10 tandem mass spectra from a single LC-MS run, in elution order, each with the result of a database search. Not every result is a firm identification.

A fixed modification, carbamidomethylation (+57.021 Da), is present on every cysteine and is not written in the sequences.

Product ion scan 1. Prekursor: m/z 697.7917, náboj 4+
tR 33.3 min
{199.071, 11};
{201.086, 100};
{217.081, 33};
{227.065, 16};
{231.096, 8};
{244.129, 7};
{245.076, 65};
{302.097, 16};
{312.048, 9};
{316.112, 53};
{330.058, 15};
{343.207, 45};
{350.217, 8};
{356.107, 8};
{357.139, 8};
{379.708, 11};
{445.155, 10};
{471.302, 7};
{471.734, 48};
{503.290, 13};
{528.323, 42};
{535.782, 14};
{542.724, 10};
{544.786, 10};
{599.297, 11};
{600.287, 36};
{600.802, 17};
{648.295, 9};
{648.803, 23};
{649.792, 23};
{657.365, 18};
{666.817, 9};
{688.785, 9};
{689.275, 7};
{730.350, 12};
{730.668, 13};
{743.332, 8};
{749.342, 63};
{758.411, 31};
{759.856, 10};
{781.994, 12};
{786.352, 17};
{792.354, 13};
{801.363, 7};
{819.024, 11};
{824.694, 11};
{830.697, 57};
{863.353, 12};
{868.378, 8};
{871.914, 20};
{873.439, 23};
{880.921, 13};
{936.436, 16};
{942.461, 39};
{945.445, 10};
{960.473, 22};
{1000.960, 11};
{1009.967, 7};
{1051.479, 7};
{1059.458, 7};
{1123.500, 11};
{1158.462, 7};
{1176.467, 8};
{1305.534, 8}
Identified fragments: 343.21: y3 +PAR, 471.30: y4 +K, 528.32: y5 +G, 657.37: y6 +E, 758.41: y7 +T, 379.71: y7++, 873.44: y8 +D, 960.47: y9 +S, 544.79: y10++ +K, 666.82: y12++ +ED, 759.86: y14++ +AD, 880.92: y17++ +GGK, 945.45: y18++ +E, 1009.97: y19++ +E, 781.99: y22+++ +GST(ph), 863.35: y24+++ +DE, 201.09: b2 +AE, 316.11: b3 +D, 445.16: b4 +E, 942.46: y9-H2O, 471.73: y9-H2O++, 535.78: y10-H2O++, 871.91: y17-H2O++, 936.44: y18-H2O++, 1000.96: y19-H2O++, 1051.48: y20-H3PO4++, 1123.50: y22-H3PO4++, 199.07: int DT-H2O, 217.08: int DT, 227.07: int ED-H2O, 231.10: int TE, 244.13: int DK, 245.08: int ED, 302.10: int DEG
What it could be:
- AEDEGST(ph)EEGGKADEDKSDTEGKPAR 40%
- AEDEGSTEEGGKADEDKS(ph)DTEGKPAR 35%
- AEDEGS(ph)TEEGGKADEDKSDTEGKPAR 25%

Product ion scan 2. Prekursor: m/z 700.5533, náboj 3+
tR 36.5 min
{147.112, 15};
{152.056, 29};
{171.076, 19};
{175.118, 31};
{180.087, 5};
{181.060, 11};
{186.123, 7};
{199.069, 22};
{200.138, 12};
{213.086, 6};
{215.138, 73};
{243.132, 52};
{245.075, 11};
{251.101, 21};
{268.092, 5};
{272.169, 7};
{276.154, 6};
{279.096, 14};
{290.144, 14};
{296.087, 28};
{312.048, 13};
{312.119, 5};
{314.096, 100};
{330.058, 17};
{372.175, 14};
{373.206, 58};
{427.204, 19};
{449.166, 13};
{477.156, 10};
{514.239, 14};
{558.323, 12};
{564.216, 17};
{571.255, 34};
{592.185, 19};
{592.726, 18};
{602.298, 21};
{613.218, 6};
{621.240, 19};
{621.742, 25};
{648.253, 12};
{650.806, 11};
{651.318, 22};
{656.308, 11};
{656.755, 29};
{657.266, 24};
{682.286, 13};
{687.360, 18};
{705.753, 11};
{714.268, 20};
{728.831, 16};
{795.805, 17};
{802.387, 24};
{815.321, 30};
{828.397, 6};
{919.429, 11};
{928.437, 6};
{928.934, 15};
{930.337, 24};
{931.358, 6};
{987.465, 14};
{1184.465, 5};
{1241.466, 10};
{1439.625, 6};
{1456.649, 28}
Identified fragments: 175.12: y1 +R, 290.14: y2 +D, 427.20: y3 +H, 514.24: y4 +S, 571.26: y5 +G, 815.32: y7 +DE, 930.34: y8 +D, 613.22: y10++ +S(ph)Q, 705.75: y13++ +AGG, 682.29: y6-H2O, 564.22: y10-H3PO4++, 1184.47: y11-H3PO4, 592.73: y11-H3PO4++, 1241.47: y12-H3PO4, 621.24: y12-H3PO4++, 656.76: y13-H3PO4++, 714.27: y14-H3PO4++, 795.81: y15-H3PO4++, 199.07: b2-H3PO4, 314.10: b3-H3PO4, 477.16: b4-H3PO4, 592.19: b5-H3PO4, 621.74: y12-H3PO4++ isotope
What it could be:
- S(ph)EDYDAGGS(ph)QDDEGSHDR 99%
Chemical formula: C74H108N24O44P2
Precursor error: -2.2 ppm
Intensity explained: 42%
Bonds covered: 9 of 17
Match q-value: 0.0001
Another precursor seems to contribute: LEEAAKPDEQGQDEGKPEK, 3+, precursor 700.00. Ions: 147.11: y1, 243.13: b2, 276.15: y2, 372.18: b3, 373.21: y3, 558.32: y5, 687.36: y6, 802.39: y7, 987.47: y9, 1456.65: y13

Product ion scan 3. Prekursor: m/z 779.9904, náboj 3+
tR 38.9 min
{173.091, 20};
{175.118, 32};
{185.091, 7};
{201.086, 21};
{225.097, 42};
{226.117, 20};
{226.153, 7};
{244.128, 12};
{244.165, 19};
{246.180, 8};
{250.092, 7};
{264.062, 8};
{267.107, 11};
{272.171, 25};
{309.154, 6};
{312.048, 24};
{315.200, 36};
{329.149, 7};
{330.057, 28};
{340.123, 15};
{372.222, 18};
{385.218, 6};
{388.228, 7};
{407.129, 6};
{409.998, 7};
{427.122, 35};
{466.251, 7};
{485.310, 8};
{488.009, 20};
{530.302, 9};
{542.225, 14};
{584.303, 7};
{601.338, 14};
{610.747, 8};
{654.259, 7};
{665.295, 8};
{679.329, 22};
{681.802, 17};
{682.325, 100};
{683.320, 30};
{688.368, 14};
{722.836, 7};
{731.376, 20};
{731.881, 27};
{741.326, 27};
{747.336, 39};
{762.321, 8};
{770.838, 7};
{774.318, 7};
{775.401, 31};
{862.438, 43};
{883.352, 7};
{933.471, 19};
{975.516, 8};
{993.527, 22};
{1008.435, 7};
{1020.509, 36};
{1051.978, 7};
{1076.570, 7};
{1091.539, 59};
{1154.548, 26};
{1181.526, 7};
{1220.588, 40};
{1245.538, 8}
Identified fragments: 175.12: y1 +R, 388.23: y4 +AAA, 530.30: y6 +AA, 601.34: y7 +A, 688.37: y8 +S, 775.40: y9 +S, 862.44: y10 +S, 933.47: y11 +A, 1020.51: y12 +S, 1091.54: y13 +A, 1220.59: y14 +E, 679.33: y15++ +H, 225.10: b2 +HS, 340.12: b3 +D, 427.12: b8++, 1051.98: y23-H3PO4++, 883.35: b9-H3PO4, 610.75: b12-H3PO4++, 654.26: b13-H3PO4++, 747.34: precursor-H3PO4+++, 774.32: precursor-NH3+++, 173.09: int EA-CO, 201.09: int EA, 267.11: int HE
What it could be:
- HSDS(ph)GSDSKHEASASSSAAAAAAR 40%
- HSDSGS(ph)DSKHEASASSSAAAAAAR 30%
- HSDSGSDS(ph)KHEASASSSAAAAAAR 20%

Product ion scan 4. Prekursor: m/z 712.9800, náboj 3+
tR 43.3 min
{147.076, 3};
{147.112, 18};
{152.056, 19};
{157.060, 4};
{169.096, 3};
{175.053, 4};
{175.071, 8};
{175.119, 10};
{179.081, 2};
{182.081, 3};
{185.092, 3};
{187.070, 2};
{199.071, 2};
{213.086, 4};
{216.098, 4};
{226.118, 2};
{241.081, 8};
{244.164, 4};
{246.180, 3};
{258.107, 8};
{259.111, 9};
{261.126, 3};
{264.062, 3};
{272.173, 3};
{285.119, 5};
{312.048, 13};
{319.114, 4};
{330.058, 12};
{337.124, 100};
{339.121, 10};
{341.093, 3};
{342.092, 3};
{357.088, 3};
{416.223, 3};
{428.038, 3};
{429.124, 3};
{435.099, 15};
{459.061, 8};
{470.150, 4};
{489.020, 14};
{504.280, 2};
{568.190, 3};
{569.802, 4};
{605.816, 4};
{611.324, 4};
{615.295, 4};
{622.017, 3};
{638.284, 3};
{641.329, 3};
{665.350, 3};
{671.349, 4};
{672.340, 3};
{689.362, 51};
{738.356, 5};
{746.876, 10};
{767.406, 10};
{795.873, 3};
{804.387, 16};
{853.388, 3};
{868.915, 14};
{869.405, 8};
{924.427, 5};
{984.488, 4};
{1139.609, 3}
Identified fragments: 147.11: y1 +K, 246.18: y2 +V, 504.28: y5 +NSG, 738.36: y14++, 795.87: y15++ +D, 853.39: y16++ +D, 175.07: b2 +SS, 767.41: y8-H3PO4, 569.80: y11-H3PO4++, 689.36: y14-H3PO4++, 746.88: y15-H3PO4++, 804.39: y16-H3PO4++, 868.92: y17-H3PO4++, 157.06: b2-H2O, 285.12: b3-H2O, 147.08: a2, 611.32: int PAASQR
What it could be:
- SSQEDDPAASQRPPS(ph)NSGVK 75%
- SSQEDDPAAS(ph)QRPPSNSGVK 15%
- SSQEDDPAASQRPPSNS(ph)GVK 10%

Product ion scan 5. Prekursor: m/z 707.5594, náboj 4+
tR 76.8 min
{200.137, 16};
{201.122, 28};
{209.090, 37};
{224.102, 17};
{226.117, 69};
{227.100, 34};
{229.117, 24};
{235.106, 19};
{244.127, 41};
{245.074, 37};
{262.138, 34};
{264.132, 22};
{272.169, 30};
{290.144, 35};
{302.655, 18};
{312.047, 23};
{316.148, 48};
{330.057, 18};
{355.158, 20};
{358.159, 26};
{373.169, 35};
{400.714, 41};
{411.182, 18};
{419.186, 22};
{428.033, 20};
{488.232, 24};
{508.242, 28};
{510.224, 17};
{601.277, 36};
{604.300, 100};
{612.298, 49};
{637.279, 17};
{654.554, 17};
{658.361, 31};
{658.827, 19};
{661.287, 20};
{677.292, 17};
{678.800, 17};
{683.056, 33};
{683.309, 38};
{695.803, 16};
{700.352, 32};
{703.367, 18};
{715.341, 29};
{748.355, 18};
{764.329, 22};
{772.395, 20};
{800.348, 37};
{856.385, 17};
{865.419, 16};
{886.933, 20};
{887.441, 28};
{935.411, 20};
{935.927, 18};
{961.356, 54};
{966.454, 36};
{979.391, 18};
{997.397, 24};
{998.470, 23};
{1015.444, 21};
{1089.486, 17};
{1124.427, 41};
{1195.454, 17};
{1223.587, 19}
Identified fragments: 290.14: y2 +DR, 419.19: y3 +E, 604.30: y5 +GK, 302.66: y5++, 703.37: y6 +V, 400.71: y7++ +P, 661.29: y11++, 244.13: b2 +DK, 373.17: b3 +E, 601.28: b5 +DL, 700.35: b6 +V, 1089.49: b10, 1223.59: y11-H3PO4, 612.30: y11-H3PO4++, 695.80: y12-H3PO4++, 764.33: y13-H3PO4++, 856.39: y15-H3PO4++, 1015.44: y18-H3PO4++, 226.12: b2-H2O, 227.10: b2-NH3, 355.16: b3-H2O, 683.06: precursor-H3PO4++++, 201.12: int DL-CO, 229.12: int DL, 245.07: int ED, 358.16: int EDL, 683.31: precursor-H3PO4++++ isotope
What it could be:
- DKEDLVCSAALHS(ph)PQES(ph)PVGKEDR 99%
Chemical formula: C110H181N33O48P2S
Precursor error: +5.4 ppm
Intensity explained: 49%
Bonds covered: 11 of 23
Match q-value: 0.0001

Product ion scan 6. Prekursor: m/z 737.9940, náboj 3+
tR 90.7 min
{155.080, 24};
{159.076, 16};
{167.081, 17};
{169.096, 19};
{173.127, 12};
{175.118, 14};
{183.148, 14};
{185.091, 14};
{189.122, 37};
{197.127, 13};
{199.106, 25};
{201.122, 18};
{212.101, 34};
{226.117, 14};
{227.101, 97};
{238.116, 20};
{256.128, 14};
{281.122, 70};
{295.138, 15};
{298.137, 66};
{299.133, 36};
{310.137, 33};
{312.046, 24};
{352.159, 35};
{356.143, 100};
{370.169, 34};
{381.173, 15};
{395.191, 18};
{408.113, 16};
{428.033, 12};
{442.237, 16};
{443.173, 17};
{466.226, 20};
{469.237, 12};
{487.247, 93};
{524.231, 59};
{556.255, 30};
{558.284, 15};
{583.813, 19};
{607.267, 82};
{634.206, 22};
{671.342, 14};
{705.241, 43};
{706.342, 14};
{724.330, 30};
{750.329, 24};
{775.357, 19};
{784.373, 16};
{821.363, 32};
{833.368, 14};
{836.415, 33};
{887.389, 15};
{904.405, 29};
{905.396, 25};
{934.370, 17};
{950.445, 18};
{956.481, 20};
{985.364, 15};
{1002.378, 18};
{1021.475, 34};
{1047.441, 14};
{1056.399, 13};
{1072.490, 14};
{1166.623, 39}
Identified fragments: 189.12: y2 +AV, 487.25: y6, 558.28: y7 +A, 784.37: y9 +PE, 201.12: b2 +LS, 556.26: b5 +PEE, 950.45: b9, 1021.48: b10 +A, 469.24: y6-H2O, 706.34: b7-H2O, 173.13: a2
What it could be:
- LSPEEPAPEAPET(ph)PEAPGGSAV 90%
Chemical formula: C92H143N22O39P
Precursor error: -0.8 ppm
Intensity explained: 17%
Bonds covered: 8 of 21
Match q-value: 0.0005

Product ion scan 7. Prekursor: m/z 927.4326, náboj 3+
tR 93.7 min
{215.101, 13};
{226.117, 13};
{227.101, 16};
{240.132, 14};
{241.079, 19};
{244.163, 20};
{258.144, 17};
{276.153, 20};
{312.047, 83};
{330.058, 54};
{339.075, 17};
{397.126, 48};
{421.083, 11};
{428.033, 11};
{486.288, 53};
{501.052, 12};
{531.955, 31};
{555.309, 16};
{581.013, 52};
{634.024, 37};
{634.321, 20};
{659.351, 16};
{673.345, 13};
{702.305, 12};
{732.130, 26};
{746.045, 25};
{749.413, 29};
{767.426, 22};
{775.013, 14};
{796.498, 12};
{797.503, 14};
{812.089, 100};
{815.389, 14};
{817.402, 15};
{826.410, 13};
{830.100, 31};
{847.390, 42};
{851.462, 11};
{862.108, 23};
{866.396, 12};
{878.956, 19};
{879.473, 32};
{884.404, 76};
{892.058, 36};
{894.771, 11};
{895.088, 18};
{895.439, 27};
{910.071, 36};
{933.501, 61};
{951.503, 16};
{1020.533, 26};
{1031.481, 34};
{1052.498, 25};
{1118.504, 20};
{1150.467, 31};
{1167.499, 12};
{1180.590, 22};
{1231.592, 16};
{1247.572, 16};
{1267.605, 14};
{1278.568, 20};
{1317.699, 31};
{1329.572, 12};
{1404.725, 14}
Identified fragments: 276.15: y2 +EK, 486.29: y4 +PI, 847.39: y7 +PPS(ph), 1031.48: y9 +PS, 1118.50: y10 +S, 1231.59: y11 +L, 215.10: b2 +DV, 702.31: b6, 815.39: b7 +L, 1150.47: b10 +S(ph)PA, 1278.57: b11 +K, 258.14: y2-H2O, 555.31: y5-H3PO4, 749.41: y7-H3PO4, 933.50: y9-H3PO4, 1020.53: y10-H3PO4, 1317.70: y13-H3PO4, 659.35: y13-H3PO4++, 1404.73: y14-H3PO4, 884.40: b8-H3PO4, 1052.50: b10-H3PO4, 1180.59: b11-H3PO4, 1267.61: b12-H3PO4, 634.32: b12-H3PO4++, 826.41: b16-H3PO4++, 866.40: b16-H2O++, 894.77: precursor-H3PO4+++
What it could be:
- DVSDERLS(ph)PAKSPSLSPSPPS(ph)PIEK 90%
- DVSDERLS(ph)PAKSPSLSPS(ph)PPSPIEK 5%
Chemical formula: C113H188N30O47P2
Precursor error: +1.5 ppm
Intensity explained: 41%
Bonds covered: 11 of 24
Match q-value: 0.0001

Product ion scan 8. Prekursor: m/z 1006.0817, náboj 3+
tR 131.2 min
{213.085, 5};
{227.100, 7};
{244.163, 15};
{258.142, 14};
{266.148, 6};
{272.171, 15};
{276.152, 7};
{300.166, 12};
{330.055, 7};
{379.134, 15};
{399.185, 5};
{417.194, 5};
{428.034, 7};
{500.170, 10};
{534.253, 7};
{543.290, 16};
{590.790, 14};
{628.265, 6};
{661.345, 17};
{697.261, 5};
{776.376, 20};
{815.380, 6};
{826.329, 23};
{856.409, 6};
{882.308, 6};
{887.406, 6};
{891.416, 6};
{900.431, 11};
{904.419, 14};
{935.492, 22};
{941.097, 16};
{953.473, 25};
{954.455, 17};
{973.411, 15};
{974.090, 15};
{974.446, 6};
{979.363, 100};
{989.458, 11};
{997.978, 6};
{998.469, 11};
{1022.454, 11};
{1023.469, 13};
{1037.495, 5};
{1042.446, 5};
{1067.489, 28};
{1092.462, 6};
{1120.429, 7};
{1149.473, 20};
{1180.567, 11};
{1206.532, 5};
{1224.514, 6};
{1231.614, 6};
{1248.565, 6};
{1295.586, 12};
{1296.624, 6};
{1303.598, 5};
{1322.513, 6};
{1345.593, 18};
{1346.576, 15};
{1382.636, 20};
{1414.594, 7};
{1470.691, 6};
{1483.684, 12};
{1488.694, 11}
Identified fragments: 276.15: y2 +EK, 661.35: y5 +KQE, 776.38: y6 +D, 904.42: y7 +Q, 1067.49: y8 +Y, 534.25: y8++, 1180.57: y9 +L, 590.79: y9++, 1295.59: y10 +D, 1382.64: y11 +S, 1483.68: y12 +T, 856.41: y14++ +DL, 997.98: y17++ +PVS, 258.14: y2-H2O, 887.41: y7-NH3, 891.42: y15-NH3++, 989.46: y17-NH3++, 500.17: b5-H3PO4, 628.27: b6-H3PO4, 1120.43: b10-H3PO4, 1322.51: b12-H3PO4, 973.41: precursor-H3PO4+++, 399.19: int PVSD, 417.19: int SDLT
What it could be:
- (pyro)-QGFS(ph)DKES(ph)PVSDLTSDLYQDKQEEK 98%
Chemical formula: C122H188N30O55P2
Precursor error: -2.6 ppm
Intensity explained: 34%
Bonds covered: 11 of 24
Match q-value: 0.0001

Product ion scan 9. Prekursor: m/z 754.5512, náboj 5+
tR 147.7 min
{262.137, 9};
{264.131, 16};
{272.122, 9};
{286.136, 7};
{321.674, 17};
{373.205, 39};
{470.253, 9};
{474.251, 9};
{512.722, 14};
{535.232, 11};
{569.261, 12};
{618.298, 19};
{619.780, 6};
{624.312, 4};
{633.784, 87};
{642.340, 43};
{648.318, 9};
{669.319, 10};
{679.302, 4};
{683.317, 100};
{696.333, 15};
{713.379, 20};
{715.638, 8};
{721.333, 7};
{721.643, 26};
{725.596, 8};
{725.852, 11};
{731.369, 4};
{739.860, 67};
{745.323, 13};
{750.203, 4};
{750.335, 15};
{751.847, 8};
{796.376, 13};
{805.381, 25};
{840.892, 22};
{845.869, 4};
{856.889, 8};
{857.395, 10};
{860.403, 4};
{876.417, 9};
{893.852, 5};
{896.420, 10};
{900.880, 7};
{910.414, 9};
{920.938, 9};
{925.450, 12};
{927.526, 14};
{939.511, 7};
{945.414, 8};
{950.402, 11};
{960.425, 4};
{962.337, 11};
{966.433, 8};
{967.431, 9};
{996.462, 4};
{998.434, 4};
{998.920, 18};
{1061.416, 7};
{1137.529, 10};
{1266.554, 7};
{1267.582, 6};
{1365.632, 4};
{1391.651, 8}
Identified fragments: 373.21: y3 +PEK, 474.25: y4 +T, 642.34: y6 +PA, 321.67: y6++, 713.38: y7 +A, 925.45: y9 +PD, 745.32: y14++, 512.72: b8++, 1137.53: b9 +L, 569.26: b9++, 1266.55: b10 +E, 633.78: b10++, 1365.63: b11 +V, 683.32: b11++, 739.86: b12++ +L, 805.38: b13++ +M, 840.89: b14++ +A, 876.42: b15++ +A, 1391.65: y14-H3PO4, 696.33: y14-H3PO4++, 860.40: y17-H3PO4++, 900.88: y17-NH3++, 1267.58: y25-H3PO4++, 796.38: b13-H2O++, 272.12: int AAE
What it could be:
- RPYPHDEELEVLMAAEAQAEPKDGS(ph)PDAPATPEK 90%
Chemical formula: C159H247N42O60PS
Precursor error: +4.5 ppm
Intensity explained: 61%
Bonds covered: 14 of 33
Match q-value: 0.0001

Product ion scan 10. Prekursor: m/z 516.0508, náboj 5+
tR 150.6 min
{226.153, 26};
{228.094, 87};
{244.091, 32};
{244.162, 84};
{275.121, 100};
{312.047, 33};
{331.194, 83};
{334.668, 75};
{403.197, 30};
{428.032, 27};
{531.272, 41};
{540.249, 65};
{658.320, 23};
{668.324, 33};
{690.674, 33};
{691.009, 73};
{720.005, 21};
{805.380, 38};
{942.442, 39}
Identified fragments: 244.16: y2 +PK, 331.19: y3 +S, 531.27: y5 +AE, 668.32: y6 +H, 334.67: y6++, 805.38: y7 +H, 403.20: y7++, 942.44: y8 +H, 540.25: y9++ +H, 658.32: y16+++, 690.67: y17+++ +P, 226.15: y2-H2O, 244.09: b3-H2O, 275.12: int HH, 691.01: y17+++ isotope
What it could be:
- SSSASSPPKKEHHHHHHHAESPK 90%
Chemical formula: C109H162N40O34
Precursor error: -0.0 ppm
Intensity explained: 82%
Bonds covered: 9 of 22
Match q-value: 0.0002

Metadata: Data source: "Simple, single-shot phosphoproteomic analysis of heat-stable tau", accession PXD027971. Organisms in this study: Macaca mulatta and Rattus norvegicus. The peptides come from proteins digested with trypsin. MS used: Q Exactive.